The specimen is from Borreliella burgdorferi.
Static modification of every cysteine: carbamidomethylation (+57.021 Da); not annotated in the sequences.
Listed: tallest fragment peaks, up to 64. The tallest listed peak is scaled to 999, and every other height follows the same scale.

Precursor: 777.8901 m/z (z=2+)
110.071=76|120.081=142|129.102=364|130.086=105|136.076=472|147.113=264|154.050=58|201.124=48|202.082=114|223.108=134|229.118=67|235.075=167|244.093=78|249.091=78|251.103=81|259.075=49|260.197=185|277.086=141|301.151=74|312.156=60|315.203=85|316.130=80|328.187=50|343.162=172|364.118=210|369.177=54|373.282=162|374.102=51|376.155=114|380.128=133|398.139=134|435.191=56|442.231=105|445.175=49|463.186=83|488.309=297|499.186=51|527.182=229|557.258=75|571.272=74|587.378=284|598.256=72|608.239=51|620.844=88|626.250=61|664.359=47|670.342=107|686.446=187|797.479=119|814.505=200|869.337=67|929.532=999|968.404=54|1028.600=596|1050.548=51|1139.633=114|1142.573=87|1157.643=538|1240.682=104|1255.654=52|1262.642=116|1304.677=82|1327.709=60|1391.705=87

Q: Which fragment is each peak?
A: 147.113 y1 | 260.197 y2 | 373.282 y3 | 488.309 y4 | 587.378 y5 | 686.446 y6 | 814.505 y7 | 929.532 y8 | 1028.600 y9 | 1157.643 y10 | 1304.677 y11 | 1391.705 y12 | 251.103 b2 | 398.139 b3 | 527.182 b4 | 626.250 b5 | 869.337 b7 | 968.404 b8 | 129.102 y1-H2O | 130.086 y1-NH3 | 797.479 y7-NH3 | 1139.633 y10-H2O | 1240.682 y11-CH4SO | 1327.709 y12-CH4SO | 380.128 b3-H2O | 463.186 b4-CH4SO | 608.239 b5-H2O | 223.108 a2 | 499.186 a4 | 598.256 a5 | 201.124 internal-EV-CO | 229.118 internal-EV | 235.075 internal-SM[Oxidation] | 244.093 internal-DQ | 249.091 internal-M[Oxidation]E-CO | 259.075 internal-M[Oxidation]E-H2O | 277.086 internal-M[Oxidation]E | 328.187 internal-VDL | 343.162 internal-VDQ | 364.118 internal-SM[Oxidation]E | 376.155 internal-M[Oxidation]EV | 442.231 internal-VDQV | 136.076 Imm-Y

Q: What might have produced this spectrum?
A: YSM[Oxidation]EVDQVVDLLK
Est. probability: 99%

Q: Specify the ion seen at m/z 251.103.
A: The peak at m/z 251.103 is assigned to b2, which represents the first 2 residues (YS), charge 1+.

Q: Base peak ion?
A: mz=929.532; ion=y8; description=the last 8 residues (DQVVDLLK), charge 1+

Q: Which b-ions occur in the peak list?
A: b2, b3, b4, b5, b7 and b8.